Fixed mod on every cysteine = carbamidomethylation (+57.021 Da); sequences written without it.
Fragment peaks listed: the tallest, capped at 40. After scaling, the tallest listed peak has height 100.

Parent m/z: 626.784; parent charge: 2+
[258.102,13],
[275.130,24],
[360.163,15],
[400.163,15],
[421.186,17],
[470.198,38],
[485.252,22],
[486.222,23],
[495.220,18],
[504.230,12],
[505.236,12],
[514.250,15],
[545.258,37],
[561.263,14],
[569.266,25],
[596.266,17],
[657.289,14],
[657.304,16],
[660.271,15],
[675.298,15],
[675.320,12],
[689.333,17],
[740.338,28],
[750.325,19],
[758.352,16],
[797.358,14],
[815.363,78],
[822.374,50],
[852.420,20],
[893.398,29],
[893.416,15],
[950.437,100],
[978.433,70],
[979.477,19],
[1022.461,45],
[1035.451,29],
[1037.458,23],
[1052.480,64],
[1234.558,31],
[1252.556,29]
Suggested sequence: MVEAFEQADGR
ID confidence: confident, 99%
Mods: none | Theoretical neutral mass: 1251.5554 Da | Intensity explained: 15% | Backbone bonds with an ion: 5 of 10 | Peptide ends: one end was not made by the enzyme
Annotated peaks:
m/z 360.163: b3
m/z 561.263: y10^2+
m/z 657.289: y6-H2O
m/z 675.298: y6
m/z 822.374: y7
m/z 893.416: y8
m/z 1022.461: y9

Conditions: Derived from Caulobacter vibrioides NA1000. Protease for the digest: trypsin. Acquired on timsTOF Pro.